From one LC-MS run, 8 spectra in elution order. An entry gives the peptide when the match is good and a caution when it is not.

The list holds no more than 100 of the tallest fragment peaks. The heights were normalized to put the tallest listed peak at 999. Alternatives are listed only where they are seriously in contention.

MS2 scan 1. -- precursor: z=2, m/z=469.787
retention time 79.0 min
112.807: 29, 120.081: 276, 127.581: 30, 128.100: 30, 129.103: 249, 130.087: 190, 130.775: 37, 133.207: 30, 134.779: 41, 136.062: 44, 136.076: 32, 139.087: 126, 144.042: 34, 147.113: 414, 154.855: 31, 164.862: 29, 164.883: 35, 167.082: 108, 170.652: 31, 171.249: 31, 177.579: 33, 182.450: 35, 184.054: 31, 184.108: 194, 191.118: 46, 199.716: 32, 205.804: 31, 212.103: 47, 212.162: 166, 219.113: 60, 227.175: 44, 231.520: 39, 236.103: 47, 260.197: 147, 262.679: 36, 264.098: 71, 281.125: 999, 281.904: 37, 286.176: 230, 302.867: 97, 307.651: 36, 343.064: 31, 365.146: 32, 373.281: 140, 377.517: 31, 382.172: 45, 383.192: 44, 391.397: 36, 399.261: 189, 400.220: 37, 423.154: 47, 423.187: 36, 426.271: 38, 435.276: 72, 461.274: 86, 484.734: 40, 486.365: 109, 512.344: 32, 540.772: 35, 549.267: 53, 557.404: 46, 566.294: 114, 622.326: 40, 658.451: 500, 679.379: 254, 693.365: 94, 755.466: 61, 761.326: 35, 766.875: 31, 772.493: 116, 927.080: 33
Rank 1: S(-18.01)PNTAILIK (confidence 90%)
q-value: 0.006
Measured neutral mass: 937.559 Da
Peak annotations:
mz,ion
129.103,y1-H2O
130.087,y1-NH3
139.087,a2
147.113,y1
167.082,b2
184.108,internal PN-CO
212.103,internal PN
227.175,internal IL
260.197,y2
264.098,b3-NH3
281.125,b3
286.176,internal TAI
365.146,b4-NH3
373.281,y3
382.172,b4
399.261,internal TAIL
400.220,internal NTAI
426.271,y8-H2O 2+
435.276,y8 2+
461.274,parent-NH3 2+
486.365,y4
549.267,b6-NH3
557.404,y5
566.294,b6
658.451,y6
679.379,b7
755.466,y7-NH3
772.493,y7

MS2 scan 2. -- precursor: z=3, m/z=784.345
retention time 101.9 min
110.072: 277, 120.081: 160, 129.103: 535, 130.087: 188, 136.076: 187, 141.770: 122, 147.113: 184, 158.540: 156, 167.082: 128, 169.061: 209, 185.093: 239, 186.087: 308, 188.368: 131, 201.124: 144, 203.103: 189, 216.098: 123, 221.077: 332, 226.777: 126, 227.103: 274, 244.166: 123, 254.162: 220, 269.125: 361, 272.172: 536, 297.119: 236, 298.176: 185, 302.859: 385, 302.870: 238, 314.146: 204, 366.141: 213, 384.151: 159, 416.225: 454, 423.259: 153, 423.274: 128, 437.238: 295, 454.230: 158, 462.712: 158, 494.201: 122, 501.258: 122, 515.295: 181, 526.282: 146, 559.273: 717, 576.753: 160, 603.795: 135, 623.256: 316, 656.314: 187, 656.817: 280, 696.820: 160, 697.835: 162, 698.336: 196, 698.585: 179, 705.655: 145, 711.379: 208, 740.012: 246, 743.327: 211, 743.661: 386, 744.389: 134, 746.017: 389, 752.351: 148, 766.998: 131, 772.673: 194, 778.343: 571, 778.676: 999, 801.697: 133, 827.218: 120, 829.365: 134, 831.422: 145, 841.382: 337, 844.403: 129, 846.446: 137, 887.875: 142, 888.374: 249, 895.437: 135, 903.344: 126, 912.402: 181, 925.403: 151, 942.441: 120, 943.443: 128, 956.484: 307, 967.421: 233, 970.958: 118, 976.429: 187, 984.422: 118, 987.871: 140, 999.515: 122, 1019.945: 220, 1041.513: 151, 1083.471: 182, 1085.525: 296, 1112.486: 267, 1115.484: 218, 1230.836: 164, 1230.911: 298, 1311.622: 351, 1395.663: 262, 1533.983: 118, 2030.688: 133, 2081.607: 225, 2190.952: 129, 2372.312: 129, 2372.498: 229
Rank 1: QGGASQSDKT(+79.97)PEELFHPLGADS (confidence 55%) or QGGASQS(+79.97)DKTPEELFHPLGADS (confidence 25%) or something else (confidence 20%)
Same sequence; the site is what is uncertain.
Measured neutral mass: 2350.013 Da
Peak annotations for the leading candidate:
mz,ion
110.072,Imm-H
120.081,Imm-F
169.061,b2-NH3
186.087,b2
216.098,internal GAS
221.077,y2
297.119,b4-NH3
314.146,b4
384.151,b5-NH3
454.230,internal PLGAD
559.273,y6
656.314,y12 2+
656.817,y12 2+ 13C
697.835,y13-H3PO4 2+
698.336,y13-H3PO4 2+ 13C
778.343,parent-H2O 3+
778.676,parent-NH3 3+
841.382,b9-H2O
887.875,b16-H2O 2+
888.374,b16-NH3 2+
956.484,y9
967.421,y17-NH3 2+
1083.471,y20 2+
1085.525,y10
1311.622,y12

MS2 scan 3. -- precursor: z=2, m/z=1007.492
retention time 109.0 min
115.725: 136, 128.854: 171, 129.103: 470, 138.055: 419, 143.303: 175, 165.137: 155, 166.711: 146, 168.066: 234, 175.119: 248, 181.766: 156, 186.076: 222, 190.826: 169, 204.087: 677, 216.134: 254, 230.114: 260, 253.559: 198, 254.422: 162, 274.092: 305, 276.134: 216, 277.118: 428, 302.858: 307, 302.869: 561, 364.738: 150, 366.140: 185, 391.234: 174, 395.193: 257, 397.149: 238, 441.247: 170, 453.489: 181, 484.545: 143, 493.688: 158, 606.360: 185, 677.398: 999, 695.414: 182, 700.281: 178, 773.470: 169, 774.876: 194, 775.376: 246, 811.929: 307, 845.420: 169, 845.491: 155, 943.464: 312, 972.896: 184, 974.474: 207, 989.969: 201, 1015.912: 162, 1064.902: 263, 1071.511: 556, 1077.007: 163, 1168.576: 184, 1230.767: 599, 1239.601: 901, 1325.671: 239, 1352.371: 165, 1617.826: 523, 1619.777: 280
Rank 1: SKT(+79.97)PPLAPAPQGPPEATQF (confidence 80%) or S(+79.97)KTPPLAPAPQGPPEATQF (confidence 15%)
Same sequence; the site is what is uncertain.
Measured neutral mass: 2012.969 Da
Peak annotations for the leading candidate:
mz,ion
216.134,b2
230.114,internal TQ
276.134,y2-H2O
277.118,y2-NH3
395.193,y3
397.149,b3
606.360,b6-H3PO4
677.398,b7-H3PO4
774.876,b15 2+
775.376,b7
811.929,b17-H3PO4 2+
845.491,b9-H3PO4
943.464,b9
1071.511,y10
1168.576,b11
1239.601,y12
1617.826,y16
1619.777,b16

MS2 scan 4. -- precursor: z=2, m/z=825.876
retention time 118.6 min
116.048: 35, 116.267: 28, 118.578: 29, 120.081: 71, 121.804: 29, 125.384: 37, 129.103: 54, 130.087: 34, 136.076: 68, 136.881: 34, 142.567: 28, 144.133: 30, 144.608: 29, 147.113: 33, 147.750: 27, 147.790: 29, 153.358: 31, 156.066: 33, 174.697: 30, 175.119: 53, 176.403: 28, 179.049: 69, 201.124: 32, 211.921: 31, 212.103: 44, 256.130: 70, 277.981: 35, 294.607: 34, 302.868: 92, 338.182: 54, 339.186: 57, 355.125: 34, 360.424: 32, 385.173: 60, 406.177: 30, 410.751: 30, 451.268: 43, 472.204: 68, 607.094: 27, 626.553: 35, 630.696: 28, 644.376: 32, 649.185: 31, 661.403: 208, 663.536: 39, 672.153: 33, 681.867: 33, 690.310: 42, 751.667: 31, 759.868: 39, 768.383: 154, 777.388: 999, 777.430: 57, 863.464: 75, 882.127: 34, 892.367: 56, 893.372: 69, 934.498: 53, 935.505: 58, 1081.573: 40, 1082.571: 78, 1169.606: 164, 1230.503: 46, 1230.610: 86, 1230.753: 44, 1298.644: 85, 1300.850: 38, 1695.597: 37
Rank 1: TATES(+79.97)FASDPILYR (confidence 45%) or TAT(+79.97)ESFASDPILYR (confidence 40%) or T(+79.97)ATESFASDPILYR (confidence 15%)
Same sequence; the site is what is uncertain.
Measured neutral mass: 1649.737 Da
Peak annotations for the leading candidate:
mz,ion
120.081,Imm-F
136.076,Imm-Y
175.119,y1
256.130,b3-H2O
338.182,y2
385.173,b4-H2O
451.268,y3
472.204,b5-H3PO4
644.376,y5-NH3
661.403,y5
690.310,b7-H3PO4
863.464,y7
892.367,b9-H3PO4
934.498,y8
935.505,y8 13C
1081.573,y9

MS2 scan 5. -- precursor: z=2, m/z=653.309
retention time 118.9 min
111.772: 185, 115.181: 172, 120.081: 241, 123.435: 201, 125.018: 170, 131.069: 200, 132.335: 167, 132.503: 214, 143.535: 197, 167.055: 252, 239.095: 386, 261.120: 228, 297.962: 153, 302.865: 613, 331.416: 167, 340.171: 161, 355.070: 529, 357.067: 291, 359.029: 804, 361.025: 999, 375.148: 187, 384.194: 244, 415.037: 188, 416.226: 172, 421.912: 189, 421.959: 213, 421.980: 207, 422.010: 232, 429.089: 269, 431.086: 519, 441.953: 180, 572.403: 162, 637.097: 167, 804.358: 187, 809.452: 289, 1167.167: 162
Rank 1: LSDT(+79.97)PPLLQQN (confidence 25%) or LS(+79.97)DTPPLLQQN (confidence 10%) or something else (confidence 65%)
Same sequence; the site is what is uncertain.
Measured neutral mass: 1304.603 Da
Peak annotations for the leading candidate:
mz,ion
261.120,y2
804.358,b7
809.452,y7

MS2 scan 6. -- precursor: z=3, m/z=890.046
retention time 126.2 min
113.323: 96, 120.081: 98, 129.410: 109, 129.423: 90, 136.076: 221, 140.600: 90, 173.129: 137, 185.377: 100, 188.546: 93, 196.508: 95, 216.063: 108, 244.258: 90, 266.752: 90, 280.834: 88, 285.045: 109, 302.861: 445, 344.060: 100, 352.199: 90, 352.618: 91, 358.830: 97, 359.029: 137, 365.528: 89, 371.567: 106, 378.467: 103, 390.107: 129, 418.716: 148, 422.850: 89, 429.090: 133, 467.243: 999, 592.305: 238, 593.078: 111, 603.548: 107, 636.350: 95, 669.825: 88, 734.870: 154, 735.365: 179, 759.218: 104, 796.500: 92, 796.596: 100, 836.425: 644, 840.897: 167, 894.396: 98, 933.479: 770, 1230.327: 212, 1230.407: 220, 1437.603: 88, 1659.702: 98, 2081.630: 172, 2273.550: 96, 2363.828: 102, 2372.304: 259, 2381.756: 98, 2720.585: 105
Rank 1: S(+79.97)IGSASSIDGLYDC(+57.02)DNPPFTTQSR (confidence 25%) or SIGS(+79.97)ASSIDGLYDC(+57.02)DNPPFTTQSR (confidence 10%) or SIGSAS(+79.97)SIDGLYDC(+57.02)DNPPFTTQSR (confidence 10%) or SIGSASS(+79.97)IDGLYDC(+57.02)DNPPFTTQSR (confidence 5%) or something else (confidence 50%)
Same sequence; the site is what is uncertain.
Measured neutral mass: 2667.116 Da
Peak annotations for the leading candidate:
mz,ion
120.081,Imm-F
136.076,Imm-Y
390.107,internal C(+57.02)DN
418.716,y7 2+
467.243,y8 2+
592.305,y5
836.425,y7
933.479,y8
1437.603,y12

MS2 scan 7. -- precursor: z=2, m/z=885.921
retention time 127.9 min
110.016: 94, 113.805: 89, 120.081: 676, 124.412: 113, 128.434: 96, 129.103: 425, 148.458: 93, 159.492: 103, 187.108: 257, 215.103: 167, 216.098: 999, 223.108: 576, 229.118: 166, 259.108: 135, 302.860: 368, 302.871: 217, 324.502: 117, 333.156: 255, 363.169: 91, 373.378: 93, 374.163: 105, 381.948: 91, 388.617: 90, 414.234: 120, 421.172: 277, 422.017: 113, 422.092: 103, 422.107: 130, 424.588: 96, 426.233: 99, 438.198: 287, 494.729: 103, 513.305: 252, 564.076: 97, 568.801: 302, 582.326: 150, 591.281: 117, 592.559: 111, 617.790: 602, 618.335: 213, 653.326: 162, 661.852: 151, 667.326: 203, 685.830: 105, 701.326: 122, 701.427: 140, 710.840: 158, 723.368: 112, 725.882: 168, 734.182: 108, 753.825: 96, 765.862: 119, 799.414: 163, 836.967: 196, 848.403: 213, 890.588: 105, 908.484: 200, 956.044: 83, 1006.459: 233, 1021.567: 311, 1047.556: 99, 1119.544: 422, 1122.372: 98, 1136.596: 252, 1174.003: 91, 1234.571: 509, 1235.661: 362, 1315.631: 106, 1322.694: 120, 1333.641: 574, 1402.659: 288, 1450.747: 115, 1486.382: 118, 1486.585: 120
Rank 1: KLGDVS(+79.97)PTQIDVSQFG (confidence 98%)
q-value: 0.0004
Measured neutral mass: 1769.827 Da
Specificity: one end was not made by the enzyme
Peak annotations:
mz,ion
120.081,Imm-F
187.108,internal VS
215.103,internal DV
216.098,internal SQ
223.108,y2
229.118,internal ID
333.156,y3-H2O
363.169,internal SQF
414.234,b4
421.172,y4-NH3
438.198,y4
494.729,b9-H2O 2+
513.305,b5
568.801,b11-H3PO4 2+
582.326,b6-H3PO4
617.790,b11 2+
618.335,b12-H3PO4 2+
661.852,b13-H3PO4 2+
667.326,b12 2+
710.840,b13 2+
725.882,b14-H3PO4 2+
765.862,b14-H2O 2+
799.414,b15-H3PO4 2+
848.403,b15 2+
908.484,b9-H3PO4
1006.459,b9
1021.567,b10-H3PO4
1119.544,b10
1136.596,b11-H3PO4
1234.571,b11
1235.661,b12-H3PO4
1315.631,b12-H2O
1322.694,b13-H3PO4
1333.641,b12
1402.659,b13-H2O
1450.747,b14-H3PO4

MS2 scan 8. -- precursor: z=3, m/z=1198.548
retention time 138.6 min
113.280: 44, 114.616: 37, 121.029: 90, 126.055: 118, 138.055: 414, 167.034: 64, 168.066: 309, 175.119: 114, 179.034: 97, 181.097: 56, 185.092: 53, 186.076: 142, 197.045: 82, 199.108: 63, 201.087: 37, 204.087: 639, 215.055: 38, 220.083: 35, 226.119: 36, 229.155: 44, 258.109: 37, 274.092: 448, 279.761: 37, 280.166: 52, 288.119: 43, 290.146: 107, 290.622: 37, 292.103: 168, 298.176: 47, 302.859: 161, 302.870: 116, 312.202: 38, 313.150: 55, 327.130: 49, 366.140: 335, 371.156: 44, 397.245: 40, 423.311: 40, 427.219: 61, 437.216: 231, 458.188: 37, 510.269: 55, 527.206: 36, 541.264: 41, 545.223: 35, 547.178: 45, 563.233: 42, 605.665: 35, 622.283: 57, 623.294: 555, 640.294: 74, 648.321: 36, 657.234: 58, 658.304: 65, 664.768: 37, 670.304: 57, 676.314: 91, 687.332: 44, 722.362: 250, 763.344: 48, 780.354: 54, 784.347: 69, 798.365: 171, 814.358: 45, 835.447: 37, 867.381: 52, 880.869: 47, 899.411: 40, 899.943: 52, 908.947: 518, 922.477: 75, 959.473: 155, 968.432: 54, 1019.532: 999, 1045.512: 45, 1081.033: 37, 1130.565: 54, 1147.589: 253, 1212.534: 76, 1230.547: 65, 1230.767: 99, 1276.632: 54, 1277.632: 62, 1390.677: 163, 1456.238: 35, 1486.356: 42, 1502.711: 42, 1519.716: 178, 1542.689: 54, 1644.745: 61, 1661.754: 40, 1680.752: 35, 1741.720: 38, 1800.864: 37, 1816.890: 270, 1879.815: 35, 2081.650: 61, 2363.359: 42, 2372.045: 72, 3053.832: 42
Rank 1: AESTSSISSTNS(+79.97)LSAATTPTVENEQPSLVWFDR via the M+1 peak (confidence 30%) or AESTSSISS(+79.97)TNSLSAATTPTVENEQPSLVWFDR via the M+1 peak (confidence 30%) or AESTSSISST(+79.97)NSLSAATTPTVENEQPSLVWFDR via the M+1 peak (confidence 15%) or AESTSSISS(+79.97)TN(+0.98)SLSAATTPTVENEQPSLVWFDR (confidence 10%) or something else (confidence 15%)
Measured neutral mass: 3592.622 Da (M+1 peak)
Peak annotations for the leading candidate:
mz,ion
175.119,y1
181.097,internal TP-H2O
185.092,internal PS
199.108,internal TP
201.087,b2
226.119,internal QP
258.109,internal EQ
280.166,internal PTV-H2O
288.119,b3
290.146,y2
298.176,internal PTV
313.150,internal QPS
371.156,b4-H2O
397.245,internal PSLV
427.219,internal PTVE
437.216,y3
458.188,b5-H2O
510.269,y8 2+
541.264,internal PTVEN
545.223,b6-H2O
563.233,b6
623.294,y4
648.321,a7
658.304,b7-H2O
670.304,internal PTVENE
676.314,b7
687.332,y11-NH3 2+
722.362,y5
763.344,b8
835.447,y6
899.943,y15-H2O 2+
908.947,y15 2+
922.477,y7
959.473,y16 2+
1019.532,y8
1045.512,y18 2+
1081.033,y19 2+
1130.565,y9-NH3
1147.589,y9
1276.632,y10
1277.632,y10 13C
1390.677,y11
1519.716,y12
1644.745,y30-NH3 2+
1816.890,y15

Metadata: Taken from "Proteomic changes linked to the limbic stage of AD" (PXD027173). Taxonomy: Homo sapiens. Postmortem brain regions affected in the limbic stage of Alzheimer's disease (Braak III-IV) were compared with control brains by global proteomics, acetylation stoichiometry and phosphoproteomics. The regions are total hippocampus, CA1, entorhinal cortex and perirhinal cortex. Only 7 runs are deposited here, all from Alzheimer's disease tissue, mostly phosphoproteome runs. Conditions of this sample: material: brain tissue, entorhinal cortex; clinical group: Alzheimer's disease (Braak stage III-IV); extract: Fe(III)-IMAC phosphopeptide enrichment. Protease: trypsin. Instrument and fragmentation method: Q Exactive HF, HCD.